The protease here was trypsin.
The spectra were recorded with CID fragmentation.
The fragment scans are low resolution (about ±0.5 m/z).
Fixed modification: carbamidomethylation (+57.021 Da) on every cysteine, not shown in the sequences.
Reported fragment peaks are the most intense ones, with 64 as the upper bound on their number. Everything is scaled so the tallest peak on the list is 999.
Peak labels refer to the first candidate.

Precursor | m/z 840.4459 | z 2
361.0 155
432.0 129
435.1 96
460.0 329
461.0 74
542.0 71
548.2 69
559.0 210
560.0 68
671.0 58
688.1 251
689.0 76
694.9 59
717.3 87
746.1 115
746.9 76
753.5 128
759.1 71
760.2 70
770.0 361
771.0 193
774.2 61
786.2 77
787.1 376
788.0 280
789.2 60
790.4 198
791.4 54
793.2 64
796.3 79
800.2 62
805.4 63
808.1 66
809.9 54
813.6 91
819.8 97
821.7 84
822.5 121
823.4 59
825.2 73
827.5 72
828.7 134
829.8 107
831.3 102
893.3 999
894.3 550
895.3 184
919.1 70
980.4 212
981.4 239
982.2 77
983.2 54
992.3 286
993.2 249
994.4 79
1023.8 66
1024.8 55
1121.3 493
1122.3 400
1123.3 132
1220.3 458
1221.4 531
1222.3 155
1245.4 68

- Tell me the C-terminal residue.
  Arginine, symbol R.

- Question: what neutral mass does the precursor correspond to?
  1678.877 Da, from (m/z − 1.00728) × 2.

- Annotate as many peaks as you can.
  435.1,y3+ +FLR
548.2,y4+ +L
796.3,y6+ +TF
893.3,y7+ +P
992.3,y8+ +V
1121.3,y9+ +E
1220.3,y10+ +V
717.3,y12++ +NV
361.0,b3+ +DMN
460.0,b4+ +V
559.0,b5+ +V
688.1,b6+ +E
787.1,b7+ +V
1245.4,b11+
542.0,b5-NH3+
671.0,b6-NH3+
432.0,a4+
759.1,a7+
831.3,prec-H2O++
461.0,b4+ isotope
560.0,b5+ isotope
689.0,b6+ isotope
894.3,y7+ isotope
1122.3,y9+ isotope

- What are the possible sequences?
  DMNVVEVPTFLFLR
Confidence in the match: very strong, 99%

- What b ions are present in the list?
  b3, b4, b5, b6, b7 and b11.

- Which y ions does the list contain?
  y3, y4, y6, y7, y8, y9, y10 and y12.

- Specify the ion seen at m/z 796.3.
  The ion y6+ accounts for m/z 796.3: the last 6 residues (TFLFLR), charge 1+.